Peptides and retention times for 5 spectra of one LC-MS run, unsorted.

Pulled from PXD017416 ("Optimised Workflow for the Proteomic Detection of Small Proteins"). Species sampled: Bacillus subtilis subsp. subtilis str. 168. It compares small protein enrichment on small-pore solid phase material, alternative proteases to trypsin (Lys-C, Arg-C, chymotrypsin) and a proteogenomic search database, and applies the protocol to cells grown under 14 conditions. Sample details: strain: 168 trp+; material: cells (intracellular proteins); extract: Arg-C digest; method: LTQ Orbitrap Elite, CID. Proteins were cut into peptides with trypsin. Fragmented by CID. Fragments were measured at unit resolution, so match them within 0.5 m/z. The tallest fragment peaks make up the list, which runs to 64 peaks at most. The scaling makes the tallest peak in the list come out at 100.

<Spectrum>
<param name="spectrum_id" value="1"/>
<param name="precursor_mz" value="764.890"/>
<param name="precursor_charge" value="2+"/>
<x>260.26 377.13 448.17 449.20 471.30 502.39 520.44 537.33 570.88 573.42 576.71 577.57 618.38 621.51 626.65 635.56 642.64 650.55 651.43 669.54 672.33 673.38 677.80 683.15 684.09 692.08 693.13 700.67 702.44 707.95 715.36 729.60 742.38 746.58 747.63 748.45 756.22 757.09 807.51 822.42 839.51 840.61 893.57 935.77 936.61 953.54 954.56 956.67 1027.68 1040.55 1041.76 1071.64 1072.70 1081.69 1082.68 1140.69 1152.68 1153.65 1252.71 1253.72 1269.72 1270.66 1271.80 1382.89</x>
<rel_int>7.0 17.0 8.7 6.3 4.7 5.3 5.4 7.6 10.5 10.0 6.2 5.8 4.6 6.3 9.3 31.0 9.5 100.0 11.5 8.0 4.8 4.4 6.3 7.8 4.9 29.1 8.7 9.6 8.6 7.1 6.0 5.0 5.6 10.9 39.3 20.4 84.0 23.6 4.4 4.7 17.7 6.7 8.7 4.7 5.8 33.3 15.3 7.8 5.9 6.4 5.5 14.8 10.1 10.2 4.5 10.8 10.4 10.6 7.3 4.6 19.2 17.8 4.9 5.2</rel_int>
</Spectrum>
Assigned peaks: 260.26 y2+; 377.13 b3+; 448.17 b4+; 502.39 y4+; 570.88 b10++; 573.42 y5+; 635.56 b11++; 650.55 y11++; 672.33 b6-H2O+; 692.08 b12++; 702.44 y6+; 707.95 y12++; 756.22 parent-H2O++; 822.42 y7-NH3+; 839.51 y7+; 840.61 y7+ iso1; 936.61 y8-NH3+; 953.54 y8+; 954.56 y8+ iso1; 1081.69 y9+; 1082.68 y9+ iso1; 1140.69 b10+; 1152.68 y10+; 1252.71 b11-NH3+; 1253.72 b11-NH3+ iso1; 1269.72 b11+; 1270.66 b11+ iso1
Sequence: NDFAKNHEALEIK
Certainty: 99%
Other contenders: -
RT: 20.3 min

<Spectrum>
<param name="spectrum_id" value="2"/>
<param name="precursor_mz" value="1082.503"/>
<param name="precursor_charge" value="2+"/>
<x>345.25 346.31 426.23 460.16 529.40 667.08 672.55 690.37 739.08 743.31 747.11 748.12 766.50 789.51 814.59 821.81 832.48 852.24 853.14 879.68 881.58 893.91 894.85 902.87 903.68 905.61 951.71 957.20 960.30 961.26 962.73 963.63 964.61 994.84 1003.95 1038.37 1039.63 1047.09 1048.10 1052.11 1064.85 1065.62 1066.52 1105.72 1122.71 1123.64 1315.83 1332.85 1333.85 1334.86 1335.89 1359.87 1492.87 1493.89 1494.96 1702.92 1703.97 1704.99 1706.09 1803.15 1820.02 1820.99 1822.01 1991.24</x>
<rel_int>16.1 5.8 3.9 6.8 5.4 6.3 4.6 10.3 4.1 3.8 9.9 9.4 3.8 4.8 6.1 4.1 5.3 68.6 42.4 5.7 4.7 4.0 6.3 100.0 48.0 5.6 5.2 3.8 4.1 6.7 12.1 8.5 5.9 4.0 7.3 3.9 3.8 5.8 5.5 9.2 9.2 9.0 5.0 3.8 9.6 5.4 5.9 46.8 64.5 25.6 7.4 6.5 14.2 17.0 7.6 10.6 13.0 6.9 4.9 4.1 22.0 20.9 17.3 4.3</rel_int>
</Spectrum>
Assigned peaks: 345.25 y3+; 667.08 y12++; 690.37 y6+; 747.11 y13++; 814.59 b8-H2O+; 832.48 b8+; 852.24 y15++; 902.87 y16++; 905.61 y8+; 960.30 y17++; 962.73 y9+; 963.63 y9+ iso1; 1003.95 y18++; 1047.09 y19++; 1105.72 y10-NH3+; 1122.71 y10+; 1123.64 y10+ iso1; 1315.83 y12-NH3+; 1332.85 y12+; 1492.87 y13+; 1702.92 y15+; 1703.97 y15+ iso1; 1820.02 b17+; 1820.99 b17+ iso1
Sequence: ASSDTPLC[Carbamidomethyl]PLC[Carbamidomethyl]GSKMVDGIR
Certainty: 99%
Other contenders: -
RT: 37.0 min

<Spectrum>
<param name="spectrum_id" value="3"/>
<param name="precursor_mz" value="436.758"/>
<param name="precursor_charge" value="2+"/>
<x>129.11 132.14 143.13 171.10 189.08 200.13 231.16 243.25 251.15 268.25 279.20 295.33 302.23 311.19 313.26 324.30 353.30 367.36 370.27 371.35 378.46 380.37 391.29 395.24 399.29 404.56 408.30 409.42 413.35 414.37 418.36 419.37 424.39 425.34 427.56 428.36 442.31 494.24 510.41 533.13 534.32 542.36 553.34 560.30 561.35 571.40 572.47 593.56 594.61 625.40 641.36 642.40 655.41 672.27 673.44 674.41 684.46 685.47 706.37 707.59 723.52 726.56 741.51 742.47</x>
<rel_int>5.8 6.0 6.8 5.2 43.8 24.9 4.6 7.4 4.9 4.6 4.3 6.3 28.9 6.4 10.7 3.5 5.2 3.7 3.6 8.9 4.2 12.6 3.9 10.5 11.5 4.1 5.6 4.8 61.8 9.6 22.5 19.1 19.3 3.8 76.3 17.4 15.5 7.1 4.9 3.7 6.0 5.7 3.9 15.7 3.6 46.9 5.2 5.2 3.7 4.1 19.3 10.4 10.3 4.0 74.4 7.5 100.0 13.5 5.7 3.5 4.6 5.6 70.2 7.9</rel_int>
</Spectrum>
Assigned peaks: 132.14 y1+; 171.10 y2-H2O+; 189.08 y2+; 200.13 b2+; 295.33 b3-H2O+; 302.23 y3+; 313.26 b3+; 371.35 b7++; 424.39 b4-H2O+; 427.56 parent-H2O++; 442.31 b4+; 542.36 y5-H2O+; 553.34 b5-H2O+; 560.30 y5+; 561.35 y5+ iso1; 571.40 b5+; 572.47 b5+ iso1; 655.41 y6-H2O+; 673.44 y6+; 674.41 y6+ iso1; 684.46 b6+; 685.47 b6+ iso1; 723.52 b7-H2O+; 741.51 b7+; 742.47 b7+ iso1
Sequence: AKLEELGL
Certainty: 99%
Other contenders: -
RT: 35.0 min

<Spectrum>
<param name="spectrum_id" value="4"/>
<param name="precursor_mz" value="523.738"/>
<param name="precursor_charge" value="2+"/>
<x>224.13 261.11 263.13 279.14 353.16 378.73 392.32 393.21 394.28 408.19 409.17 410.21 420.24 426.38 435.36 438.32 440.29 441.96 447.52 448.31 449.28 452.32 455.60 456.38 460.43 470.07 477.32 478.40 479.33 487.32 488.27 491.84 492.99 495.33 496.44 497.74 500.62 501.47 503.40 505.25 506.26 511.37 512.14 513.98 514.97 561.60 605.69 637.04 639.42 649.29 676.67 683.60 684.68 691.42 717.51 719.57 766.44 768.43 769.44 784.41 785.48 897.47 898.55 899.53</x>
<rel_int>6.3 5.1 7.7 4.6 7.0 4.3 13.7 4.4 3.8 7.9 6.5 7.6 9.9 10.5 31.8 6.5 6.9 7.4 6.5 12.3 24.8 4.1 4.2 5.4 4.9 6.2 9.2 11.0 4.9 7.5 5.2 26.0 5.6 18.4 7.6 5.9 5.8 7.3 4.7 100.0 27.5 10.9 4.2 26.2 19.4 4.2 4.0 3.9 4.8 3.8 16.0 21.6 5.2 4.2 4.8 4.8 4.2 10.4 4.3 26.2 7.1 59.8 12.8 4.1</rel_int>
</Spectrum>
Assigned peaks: 261.11 b2-H2O+; 263.13 y2+; 279.14 b2+; 392.32 y3-H2O+; 408.19 b3+; 410.21 y3+; 449.28 b7++; 511.37 y4+; 639.42 y5+; 766.44 b6-H2O+; 768.43 y6+; 769.44 y6+ iso1; 784.41 b6+; 785.48 b6+ iso1; 897.47 b7+; 898.55 b7+ iso1
Sequence: M[Oxidation]MEKTFIM
Certainty: 85%
Other contenders: MM[Oxidation]EKTFIM 10%
RT: 32.1 min

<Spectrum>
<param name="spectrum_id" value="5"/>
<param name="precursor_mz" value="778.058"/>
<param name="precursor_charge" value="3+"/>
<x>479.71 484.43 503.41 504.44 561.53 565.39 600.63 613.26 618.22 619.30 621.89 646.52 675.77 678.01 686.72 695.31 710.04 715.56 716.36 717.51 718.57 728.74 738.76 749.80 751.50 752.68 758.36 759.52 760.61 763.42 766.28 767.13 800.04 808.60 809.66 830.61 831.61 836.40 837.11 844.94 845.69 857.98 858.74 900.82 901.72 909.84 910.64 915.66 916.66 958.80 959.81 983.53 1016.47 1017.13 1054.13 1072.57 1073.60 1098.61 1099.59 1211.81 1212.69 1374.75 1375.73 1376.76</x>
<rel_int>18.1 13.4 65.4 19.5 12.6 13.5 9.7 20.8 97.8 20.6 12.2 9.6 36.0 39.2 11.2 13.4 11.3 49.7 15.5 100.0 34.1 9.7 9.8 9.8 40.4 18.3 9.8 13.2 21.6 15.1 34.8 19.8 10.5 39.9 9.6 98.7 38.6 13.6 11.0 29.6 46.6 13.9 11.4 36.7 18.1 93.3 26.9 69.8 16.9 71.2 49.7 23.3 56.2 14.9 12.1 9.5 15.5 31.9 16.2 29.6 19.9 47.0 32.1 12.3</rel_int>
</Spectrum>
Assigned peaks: 503.41 y4+; 504.44 y4+ iso1; 561.53 y9++; 618.22 y10++; 675.77 y11++; 678.01 y17+++; 715.56 y18+++; 717.51 y6+; 718.57 y6+ iso1; 763.42 b7-H2O+; 808.60 b14++; 830.61 y7+; 831.61 y7+ iso1; 844.94 y14++; 857.98 b15++; 909.84 y15++; 915.66 b16++; 958.80 y8+; 959.81 y8+ iso1; 983.53 b9+; 1016.47 y17++; 1072.57 y18++; 1098.61 b10+; 1099.59 b10+ iso1; 1211.81 b11+; 1212.69 b11+ iso1; 1374.75 b12+; 1375.73 b12+ iso1
Sequence: STINVEHSDDLYKIVDTLNR
Certainty: 99%
Other contenders: -
RT: 45.1 min